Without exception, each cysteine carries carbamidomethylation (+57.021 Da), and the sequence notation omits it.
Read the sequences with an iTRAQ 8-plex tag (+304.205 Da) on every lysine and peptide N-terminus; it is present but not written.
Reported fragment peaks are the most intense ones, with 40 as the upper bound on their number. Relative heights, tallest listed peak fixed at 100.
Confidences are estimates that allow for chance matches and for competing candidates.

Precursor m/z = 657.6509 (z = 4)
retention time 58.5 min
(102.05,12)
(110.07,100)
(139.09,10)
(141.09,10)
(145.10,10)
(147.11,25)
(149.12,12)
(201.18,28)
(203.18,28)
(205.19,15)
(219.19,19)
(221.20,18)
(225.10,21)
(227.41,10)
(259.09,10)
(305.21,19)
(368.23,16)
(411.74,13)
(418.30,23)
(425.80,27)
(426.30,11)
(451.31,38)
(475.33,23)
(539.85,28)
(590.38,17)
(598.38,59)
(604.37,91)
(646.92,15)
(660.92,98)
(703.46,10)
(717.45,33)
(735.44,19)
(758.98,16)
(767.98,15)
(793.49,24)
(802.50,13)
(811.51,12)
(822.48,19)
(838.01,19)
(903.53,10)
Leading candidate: LKVEELITSAISHFK, 99%
Modified residues: only the fixed ones
Theoretical neutral mass: 2626.5826 Da
Share of listed intensity explained: 69%
Neutral mass: 2626.574 Da
Fragment matches:
| m/z | ion |
|---|---|
| 102.05 | immonium E |
| 110.07 | immonium H |
| 259.09 | int EE |
| 368.23 | y3(2+) |
| 411.74 | y4(2+) |
| 418.30 | b1 |
| 425.80 | b2(2+) |
| 451.31 | y1 |
| 475.33 | b3(2+) |
| 539.85 | b4(2+) |
| 598.38 | y2 |
| 604.37 | b5(2+) |
| 660.92 | b6(2+) |
| 717.45 | b7(2+) |
| 735.44 | y3 |
| 758.98 | b8-H2O(2+) |
| 767.98 | b8(2+) |
| 802.50 | b9-H2O(2+) |
| 811.51 | b9(2+) |
| 822.48 | y4 |
| 838.01 | b10-H2O(2+) |

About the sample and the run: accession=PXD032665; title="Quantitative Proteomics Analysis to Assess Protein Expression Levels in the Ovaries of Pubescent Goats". The sample analysed here came from Capra hircus. Sample conditions: strain: Anhui white goat; material: ovary; itraq mix: prepubertal and pubertal ovaries. Proteolysis: trypsin. Source instrument: Q Exactive HF.